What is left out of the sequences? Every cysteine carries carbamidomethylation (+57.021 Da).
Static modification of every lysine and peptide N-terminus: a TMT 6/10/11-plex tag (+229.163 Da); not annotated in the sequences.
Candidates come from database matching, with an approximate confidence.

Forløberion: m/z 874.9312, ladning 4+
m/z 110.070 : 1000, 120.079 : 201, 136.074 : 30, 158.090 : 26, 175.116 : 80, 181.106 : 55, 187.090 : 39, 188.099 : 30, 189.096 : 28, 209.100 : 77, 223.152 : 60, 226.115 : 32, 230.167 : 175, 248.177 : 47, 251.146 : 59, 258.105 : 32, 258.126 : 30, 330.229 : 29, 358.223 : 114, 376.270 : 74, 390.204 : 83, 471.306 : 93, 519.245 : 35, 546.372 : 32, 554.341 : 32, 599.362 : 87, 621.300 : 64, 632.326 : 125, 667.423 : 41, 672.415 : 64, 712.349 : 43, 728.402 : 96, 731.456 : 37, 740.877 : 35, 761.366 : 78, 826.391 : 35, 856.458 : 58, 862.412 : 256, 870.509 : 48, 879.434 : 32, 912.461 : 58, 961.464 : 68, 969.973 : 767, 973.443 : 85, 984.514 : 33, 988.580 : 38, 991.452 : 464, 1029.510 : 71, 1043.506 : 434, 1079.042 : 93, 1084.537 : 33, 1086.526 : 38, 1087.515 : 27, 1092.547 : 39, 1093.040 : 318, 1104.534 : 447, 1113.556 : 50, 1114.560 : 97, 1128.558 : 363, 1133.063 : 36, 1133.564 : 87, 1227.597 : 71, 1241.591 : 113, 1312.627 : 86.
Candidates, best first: {"QLQEQQENPRLTEDFVAHLETELEQSR": "99%"}
Molecular formula: C146[13C]4H239N42[15N]O53 | Calculated monoisotopic mass: 3495.7433 Da | Matched intensity: 86% | Backbone bonds with an ion: 22 of 26 | Protein match: Ecotropic viral integration site 5 like (Evi5l, H3BKQ3) | Position in protein: 453-479 | Taxon: Mus musculus | Measured neutral mass: 3495.696 Da | Order not shown by the fragments: P9-R10, L11-E13, Q25-S26
Assignments: 110.070 imm H; 120.079 imm F; 158.090 y1-NH3; 175.116 y1; 181.106 internal-AH-CO; 187.090 y3-NH3(2+); 209.100 internal-AH; 223.152 internal-HL-CO; 230.167 whole tag; 251.146 internal-HL; 258.105 internal-QE; 330.229 a1; 358.223 b1; 390.204 y3; 471.306 b2; 519.245 y4; 599.362 b3; 621.300 y10(2+); 632.326 y5; 712.349 internal-PRLTED; 728.402 b4; 740.877 b10(2+); 761.366 y6; 856.458 b5; 862.412 y7; 912.461 b13(2+); 961.464 b14-NH3(2+); 969.973 b14(2+); 973.443 y8-H2O; 984.514 b6; 991.452 y8; 1043.506 b15(2+); 1086.526 y9-H2O; 1087.515 y9-NH3; 1093.040 b16(2+); 1104.534 y9; 1113.556 b7; 1128.558 b17(2+); 1227.597 b8; 1241.591 y10; 1312.627 y11

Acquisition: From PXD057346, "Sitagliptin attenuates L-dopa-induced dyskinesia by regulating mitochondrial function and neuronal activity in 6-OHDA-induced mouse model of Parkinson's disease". Species: Mus musculus. Experimental condition: run type: fraction series; material: striatum; mixed conditions: vehicle + L-dopa and sitagliptin + L-dopa; fraction: fraction 07. Digestion enzyme: trypsin. These are HCD spectra acquired on Orbitrap Exploris 240.